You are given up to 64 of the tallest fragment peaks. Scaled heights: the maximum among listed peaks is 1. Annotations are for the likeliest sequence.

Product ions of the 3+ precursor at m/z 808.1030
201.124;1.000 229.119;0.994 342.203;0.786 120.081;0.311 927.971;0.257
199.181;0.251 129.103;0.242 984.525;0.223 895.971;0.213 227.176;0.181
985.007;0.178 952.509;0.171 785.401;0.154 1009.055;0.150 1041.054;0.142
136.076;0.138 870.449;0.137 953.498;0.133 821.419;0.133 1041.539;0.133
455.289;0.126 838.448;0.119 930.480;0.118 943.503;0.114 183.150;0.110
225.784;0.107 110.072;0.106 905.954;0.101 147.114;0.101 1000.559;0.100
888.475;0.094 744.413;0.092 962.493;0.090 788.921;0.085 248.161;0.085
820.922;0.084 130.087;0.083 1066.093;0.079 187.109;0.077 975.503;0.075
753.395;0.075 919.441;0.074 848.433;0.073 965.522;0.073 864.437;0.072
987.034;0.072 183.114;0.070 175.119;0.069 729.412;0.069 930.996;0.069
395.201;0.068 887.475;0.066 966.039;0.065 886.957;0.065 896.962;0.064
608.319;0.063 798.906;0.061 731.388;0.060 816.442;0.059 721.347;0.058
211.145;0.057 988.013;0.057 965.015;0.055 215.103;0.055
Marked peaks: y1-H2O 129.103 | y1-NH3 130.087 | y1 147.114 | PL-CO internal 183.150 | DV-CO internal 187.109 | IL-CO internal 199.181 | a2 201.124 | PL internal 211.145 | DV internal 215.103 | IL internal 227.176 | b2 229.119 | y2 248.161 | b3 342.203 | y3 395.201 | b4 455.289 | y6 608.319 | y15(2+) 785.401 | y16-CH4SO(2+) 788.921 | y16(2+) 820.922 | y16(2+) iso1 821.419 | y17(2+) 870.449 | y18-CH4SO(2+) 895.971 | y18(2+) 927.971 | y19-CH4SO(2+) 952.509 | y19-H2O(2+) 975.503 | y19(2+) 984.525 | y20-CH4SO(2+) 1009.055 | y20(2+) 1041.054
Proposed peptide: DILLLDVAPLTLGIETVGGVM[+15.9949]TK with a potassium ion in place of a proton (+37.956 Da); the site is not settled - fairly confident, 90%
Measured neutral mass: 2421.287 Da

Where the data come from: Species sampled: Triticum aestivum. Recorded for this sample: material: protoplasts; genotype: transient expression of TaSGT1-GFP; treatment: bait TaSGT1-GFP; time: 16 h after transfection; extract: immunoprecipitation eluate. The digesting enzyme was trypsin. How were the ions fragmented? By HCD.